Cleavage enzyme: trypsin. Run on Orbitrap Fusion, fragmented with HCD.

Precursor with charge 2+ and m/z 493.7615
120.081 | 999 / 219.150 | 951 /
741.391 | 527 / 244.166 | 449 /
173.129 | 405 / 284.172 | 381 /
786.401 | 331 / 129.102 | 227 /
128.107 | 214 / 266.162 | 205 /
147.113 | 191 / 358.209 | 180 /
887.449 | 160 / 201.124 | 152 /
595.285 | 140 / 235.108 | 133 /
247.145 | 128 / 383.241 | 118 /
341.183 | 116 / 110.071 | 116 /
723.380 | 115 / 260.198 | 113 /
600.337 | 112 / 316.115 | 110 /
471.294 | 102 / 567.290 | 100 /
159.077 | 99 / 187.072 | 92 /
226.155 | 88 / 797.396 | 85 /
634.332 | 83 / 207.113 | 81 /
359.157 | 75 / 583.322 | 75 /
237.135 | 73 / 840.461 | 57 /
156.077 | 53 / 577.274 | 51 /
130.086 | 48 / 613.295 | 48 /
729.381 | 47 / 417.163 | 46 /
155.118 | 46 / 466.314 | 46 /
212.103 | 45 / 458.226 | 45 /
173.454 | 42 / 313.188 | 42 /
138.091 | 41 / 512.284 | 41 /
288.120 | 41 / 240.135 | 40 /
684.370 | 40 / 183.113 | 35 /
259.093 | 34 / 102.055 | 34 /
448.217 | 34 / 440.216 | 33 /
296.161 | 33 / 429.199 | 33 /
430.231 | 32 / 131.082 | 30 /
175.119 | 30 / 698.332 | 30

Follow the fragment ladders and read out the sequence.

The precursor, m/z 493.7615 with charge state 2+, has neutral mass 985.508 Da.

y series, read from the C-terminus, starting from water plus a proton (19.018):
y1 147.113: +128.095 = K
y2 244.166: +97.053 = P
y3 358.209: +114.043 = N
y4 471.294: +113.085 = L/I
y5 600.337: +129.043 = E
y6 729.381: +129.044 = E
y7 786.401: +57.020 = G
y8 887.449: +101.048 = T
Last y -> MH+ (whole peptide): 99.07 = V

Matched peptide: VTGEELNPK. Calculated mass: 985.508 Da. The steps do not tell L from I, so the letters chosen there are not shown by the ladders.

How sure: almost certain
Labelled peaks: immonium E (102.055) | y(1)-18 (129.102) | y(1)-17 (130.086) | y(1) (147.113) | a(2) (173.129) | b(2)-18 (183.113) | b(2) (201.124) | y(2)-18 (226.155) | b(3)-18 (240.135) | y(2) (244.166) | int(TGE) (288.120) | int(GEE) (316.115) | y(3)-17 (341.183) | y(3) (358.209) | int(TGEE) (417.163) | int(GEEL) (429.199) | y(4) (471.294) | y(5) (600.337) | y(6) (729.381) | y(7) (786.401) | y(8) (887.449)
Another precursor seems to contribute: FVGTAEVHK, charge 2, m/z 494.27; its peaks: b(2) (247.145) | y(2) (284.172) | y(3) (383.241) | y(4) (512.284) | y(5) (583.322) | y(6) (684.370) | y(7) (741.391) | y(8) (840.461)